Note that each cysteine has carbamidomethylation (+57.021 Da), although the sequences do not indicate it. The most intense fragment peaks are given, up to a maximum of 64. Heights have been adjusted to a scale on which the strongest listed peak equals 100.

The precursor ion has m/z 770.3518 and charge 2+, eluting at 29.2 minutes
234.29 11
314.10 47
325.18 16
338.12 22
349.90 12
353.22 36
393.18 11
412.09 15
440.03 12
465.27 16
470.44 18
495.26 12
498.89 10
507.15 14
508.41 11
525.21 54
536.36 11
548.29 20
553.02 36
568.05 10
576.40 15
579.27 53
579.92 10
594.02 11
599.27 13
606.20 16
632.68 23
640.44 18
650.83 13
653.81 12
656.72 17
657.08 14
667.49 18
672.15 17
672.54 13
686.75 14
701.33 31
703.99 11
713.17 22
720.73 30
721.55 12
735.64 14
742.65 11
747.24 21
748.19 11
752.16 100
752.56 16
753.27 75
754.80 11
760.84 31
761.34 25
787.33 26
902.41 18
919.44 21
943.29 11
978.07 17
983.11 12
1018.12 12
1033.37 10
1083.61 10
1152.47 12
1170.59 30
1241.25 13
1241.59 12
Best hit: INAASDSQSSGM(+15.99)SLR, near certain, 99%
Modifications: oxidation on M12 | Theoretical neutral mass: 1538.6995 Da | Precursor mass error: -6.8 ppm | Protein: Uncharacterized protein (AB1Y20_001093, A0AB34JCY3) | Residues: 1073-1087 | Organism: Prymnesium parvum
Peak labels: 353.22 [b4-NH3], 579.27 [y5], 761.34 [parent-H2O^2], 787.33 [b8], 1083.61 [y10], 1152.47 [y11-H2O], 1170.59 [y11], 1241.59 [y12]

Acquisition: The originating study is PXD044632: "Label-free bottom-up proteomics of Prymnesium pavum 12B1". Sample organism: Prymnesium parvum. Recorded for this sample: strain: 12B1; material: lyophilized cell pellet; extract: tryptic peptides (urea/SDS lysate). Protein digestion was performed with trypsin. Mass spectrometer Orbitrap Fusion, fragmentation CID. Expect fragment mass errors of up to 0.5 m/z.